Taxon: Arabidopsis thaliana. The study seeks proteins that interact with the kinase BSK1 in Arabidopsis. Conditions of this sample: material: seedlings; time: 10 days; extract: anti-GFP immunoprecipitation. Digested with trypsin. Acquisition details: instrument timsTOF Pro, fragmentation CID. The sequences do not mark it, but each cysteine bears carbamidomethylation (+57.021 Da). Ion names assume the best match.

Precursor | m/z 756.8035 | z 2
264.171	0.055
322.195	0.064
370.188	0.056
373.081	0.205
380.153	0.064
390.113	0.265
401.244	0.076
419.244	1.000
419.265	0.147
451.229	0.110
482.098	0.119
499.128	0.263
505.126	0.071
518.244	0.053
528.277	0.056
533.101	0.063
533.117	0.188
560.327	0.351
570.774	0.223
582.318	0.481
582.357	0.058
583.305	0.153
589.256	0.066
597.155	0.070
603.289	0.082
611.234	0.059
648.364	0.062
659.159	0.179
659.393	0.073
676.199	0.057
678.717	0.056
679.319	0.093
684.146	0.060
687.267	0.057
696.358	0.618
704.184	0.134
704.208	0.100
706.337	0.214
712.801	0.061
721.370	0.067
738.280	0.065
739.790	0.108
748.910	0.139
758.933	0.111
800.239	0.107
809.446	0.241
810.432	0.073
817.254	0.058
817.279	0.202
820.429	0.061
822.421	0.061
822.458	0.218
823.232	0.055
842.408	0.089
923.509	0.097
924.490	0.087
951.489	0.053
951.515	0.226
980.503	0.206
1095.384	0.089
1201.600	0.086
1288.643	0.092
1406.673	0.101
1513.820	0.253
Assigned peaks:
mz,ion
322.195,y2 +FR
419.244,y3 +P
582.318,y4 +Y
696.358,y5 +N
809.446,y6 +I
980.503,y8 +GN
570.774,y9++ +C
373.081,b3 +CDN[Ammonia-loss]
533.117,b4 +C
704.184,b6 +GN
817.254,b7 +I
679.319,y5-NH3
800.239,b7-NH3
Putative peptide: CDN[Ammonia-loss]CGNINYPFR (tentative, 40%)